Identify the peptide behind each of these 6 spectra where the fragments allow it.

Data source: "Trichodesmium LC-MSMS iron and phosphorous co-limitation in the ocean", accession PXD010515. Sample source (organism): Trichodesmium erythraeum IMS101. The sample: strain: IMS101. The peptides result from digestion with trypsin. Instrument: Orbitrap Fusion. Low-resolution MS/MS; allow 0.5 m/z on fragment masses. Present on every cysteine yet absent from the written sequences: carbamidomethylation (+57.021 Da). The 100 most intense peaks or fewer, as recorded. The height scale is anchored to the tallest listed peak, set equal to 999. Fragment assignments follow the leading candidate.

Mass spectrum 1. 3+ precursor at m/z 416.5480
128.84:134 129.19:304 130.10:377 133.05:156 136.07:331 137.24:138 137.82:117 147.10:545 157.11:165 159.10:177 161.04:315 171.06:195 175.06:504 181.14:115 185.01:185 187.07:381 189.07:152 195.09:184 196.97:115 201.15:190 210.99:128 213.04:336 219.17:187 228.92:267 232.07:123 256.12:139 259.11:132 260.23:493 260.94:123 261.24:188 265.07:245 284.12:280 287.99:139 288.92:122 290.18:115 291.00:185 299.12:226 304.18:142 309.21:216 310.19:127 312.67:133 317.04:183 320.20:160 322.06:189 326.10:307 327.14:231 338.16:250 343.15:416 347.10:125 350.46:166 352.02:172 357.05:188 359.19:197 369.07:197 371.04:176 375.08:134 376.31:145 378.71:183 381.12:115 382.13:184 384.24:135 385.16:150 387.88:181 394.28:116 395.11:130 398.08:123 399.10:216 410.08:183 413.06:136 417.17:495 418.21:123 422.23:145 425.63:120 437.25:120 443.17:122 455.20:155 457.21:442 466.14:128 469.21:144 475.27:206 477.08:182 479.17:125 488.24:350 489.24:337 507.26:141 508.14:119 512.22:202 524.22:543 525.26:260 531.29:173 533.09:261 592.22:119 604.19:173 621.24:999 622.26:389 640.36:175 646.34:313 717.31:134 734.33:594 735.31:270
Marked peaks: none made
Proposed peptide: unknown

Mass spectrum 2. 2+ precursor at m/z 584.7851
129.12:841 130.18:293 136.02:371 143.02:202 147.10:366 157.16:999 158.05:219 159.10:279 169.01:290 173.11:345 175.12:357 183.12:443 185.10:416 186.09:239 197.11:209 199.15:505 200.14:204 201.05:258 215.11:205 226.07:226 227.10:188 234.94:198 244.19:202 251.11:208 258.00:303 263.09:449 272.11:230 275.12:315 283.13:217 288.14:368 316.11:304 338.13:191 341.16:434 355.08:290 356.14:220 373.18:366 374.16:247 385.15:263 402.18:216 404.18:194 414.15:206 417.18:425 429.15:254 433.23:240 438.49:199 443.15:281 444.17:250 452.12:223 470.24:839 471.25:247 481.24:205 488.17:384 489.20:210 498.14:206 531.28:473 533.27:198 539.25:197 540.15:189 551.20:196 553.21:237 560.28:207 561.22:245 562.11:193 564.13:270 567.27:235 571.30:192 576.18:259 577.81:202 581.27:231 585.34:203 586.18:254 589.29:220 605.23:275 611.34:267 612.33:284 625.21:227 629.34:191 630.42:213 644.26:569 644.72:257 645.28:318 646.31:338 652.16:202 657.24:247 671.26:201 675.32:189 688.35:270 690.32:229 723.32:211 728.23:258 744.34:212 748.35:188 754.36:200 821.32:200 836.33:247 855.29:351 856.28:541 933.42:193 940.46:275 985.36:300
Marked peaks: none made
Proposed peptide: unidentified

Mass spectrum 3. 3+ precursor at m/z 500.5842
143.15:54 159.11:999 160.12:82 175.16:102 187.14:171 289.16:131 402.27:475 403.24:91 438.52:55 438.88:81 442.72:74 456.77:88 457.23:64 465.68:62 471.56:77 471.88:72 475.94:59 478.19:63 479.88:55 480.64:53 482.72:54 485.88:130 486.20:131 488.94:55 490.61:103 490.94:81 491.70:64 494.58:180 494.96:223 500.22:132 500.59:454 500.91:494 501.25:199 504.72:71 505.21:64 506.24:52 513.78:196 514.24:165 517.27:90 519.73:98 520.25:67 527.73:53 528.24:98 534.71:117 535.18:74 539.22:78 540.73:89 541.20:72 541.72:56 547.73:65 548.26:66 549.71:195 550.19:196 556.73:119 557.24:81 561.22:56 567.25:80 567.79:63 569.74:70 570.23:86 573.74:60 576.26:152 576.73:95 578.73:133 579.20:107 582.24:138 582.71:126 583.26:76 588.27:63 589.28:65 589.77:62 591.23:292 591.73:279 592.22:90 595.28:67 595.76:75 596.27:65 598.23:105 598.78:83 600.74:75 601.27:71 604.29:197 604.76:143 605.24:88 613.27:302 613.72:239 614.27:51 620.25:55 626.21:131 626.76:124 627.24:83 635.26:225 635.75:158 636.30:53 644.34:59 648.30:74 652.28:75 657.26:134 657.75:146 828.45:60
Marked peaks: none made
Proposed peptide: unknown

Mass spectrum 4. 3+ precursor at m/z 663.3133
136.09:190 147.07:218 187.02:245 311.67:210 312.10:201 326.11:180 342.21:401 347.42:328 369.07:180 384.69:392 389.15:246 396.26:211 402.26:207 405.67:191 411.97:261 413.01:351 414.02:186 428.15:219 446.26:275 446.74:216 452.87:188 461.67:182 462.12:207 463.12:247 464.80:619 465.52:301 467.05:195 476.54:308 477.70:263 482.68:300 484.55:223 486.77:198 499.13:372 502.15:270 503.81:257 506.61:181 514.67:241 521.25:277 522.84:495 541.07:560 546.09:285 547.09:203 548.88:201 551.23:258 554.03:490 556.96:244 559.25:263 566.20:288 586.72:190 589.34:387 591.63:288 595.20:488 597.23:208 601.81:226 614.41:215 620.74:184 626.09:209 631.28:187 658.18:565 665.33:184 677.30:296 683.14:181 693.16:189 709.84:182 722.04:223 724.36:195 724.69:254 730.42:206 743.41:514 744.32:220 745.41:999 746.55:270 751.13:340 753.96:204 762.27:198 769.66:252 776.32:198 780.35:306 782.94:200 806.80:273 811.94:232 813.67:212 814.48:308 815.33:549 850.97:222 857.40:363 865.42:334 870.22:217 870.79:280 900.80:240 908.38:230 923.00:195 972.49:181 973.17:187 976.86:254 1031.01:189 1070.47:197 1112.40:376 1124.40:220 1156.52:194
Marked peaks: none made
Proposed peptide: no confident match

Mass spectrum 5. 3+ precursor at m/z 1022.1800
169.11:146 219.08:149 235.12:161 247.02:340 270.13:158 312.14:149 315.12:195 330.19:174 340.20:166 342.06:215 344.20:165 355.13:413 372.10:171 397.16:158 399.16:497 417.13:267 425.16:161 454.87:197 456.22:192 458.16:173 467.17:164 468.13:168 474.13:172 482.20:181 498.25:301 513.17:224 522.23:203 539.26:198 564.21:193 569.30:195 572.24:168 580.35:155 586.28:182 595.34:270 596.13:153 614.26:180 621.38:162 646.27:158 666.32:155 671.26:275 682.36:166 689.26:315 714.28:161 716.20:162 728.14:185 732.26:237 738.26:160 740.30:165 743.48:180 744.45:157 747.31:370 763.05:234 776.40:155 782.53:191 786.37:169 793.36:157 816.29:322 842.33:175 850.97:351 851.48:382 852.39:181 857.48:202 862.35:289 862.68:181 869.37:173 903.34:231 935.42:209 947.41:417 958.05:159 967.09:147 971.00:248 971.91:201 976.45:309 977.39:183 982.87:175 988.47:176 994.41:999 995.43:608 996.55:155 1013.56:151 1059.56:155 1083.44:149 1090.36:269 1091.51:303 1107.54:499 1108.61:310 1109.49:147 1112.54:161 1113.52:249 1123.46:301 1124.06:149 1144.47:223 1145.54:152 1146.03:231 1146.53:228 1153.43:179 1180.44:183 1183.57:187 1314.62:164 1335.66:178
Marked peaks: y(2) = 312.14, y(3) = 498.25, y(5) = 682.36, y(8) = 994.41, y(9) = 1107.54, y(16) 2+ = 988.47, y(19) 2+ = 1123.46, b(2) = 247.02, b(6)-H2O = 689.26, a(2) = 219.08, y(8) M+1 = 995.43, y(9) M+1 = 1108.61
Proposed peptide: FVEETTIPTAM[+15.9949]FSM[+15.9949]LQVLPNTALWHR (less likely, 25%); alternatively another sequence or form (more likely than not, 75%)

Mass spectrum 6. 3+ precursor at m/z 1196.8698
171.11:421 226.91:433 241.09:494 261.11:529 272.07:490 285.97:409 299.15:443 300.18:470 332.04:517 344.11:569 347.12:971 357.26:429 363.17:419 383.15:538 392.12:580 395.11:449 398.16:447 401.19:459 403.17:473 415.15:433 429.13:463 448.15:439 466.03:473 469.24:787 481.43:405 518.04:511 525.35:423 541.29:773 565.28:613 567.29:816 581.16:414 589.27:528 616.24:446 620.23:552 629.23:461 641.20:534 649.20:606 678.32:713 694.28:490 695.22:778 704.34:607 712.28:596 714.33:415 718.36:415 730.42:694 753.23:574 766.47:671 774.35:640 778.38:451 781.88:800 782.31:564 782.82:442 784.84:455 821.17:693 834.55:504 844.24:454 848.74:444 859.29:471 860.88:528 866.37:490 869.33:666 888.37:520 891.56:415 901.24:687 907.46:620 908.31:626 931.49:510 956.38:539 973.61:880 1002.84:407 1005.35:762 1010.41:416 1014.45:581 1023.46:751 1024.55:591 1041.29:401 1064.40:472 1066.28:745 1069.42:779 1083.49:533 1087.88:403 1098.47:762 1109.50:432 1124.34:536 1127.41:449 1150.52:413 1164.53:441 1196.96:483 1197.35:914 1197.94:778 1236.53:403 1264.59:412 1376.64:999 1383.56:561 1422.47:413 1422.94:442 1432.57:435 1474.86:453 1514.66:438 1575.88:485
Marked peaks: none made
Proposed peptide: unassigned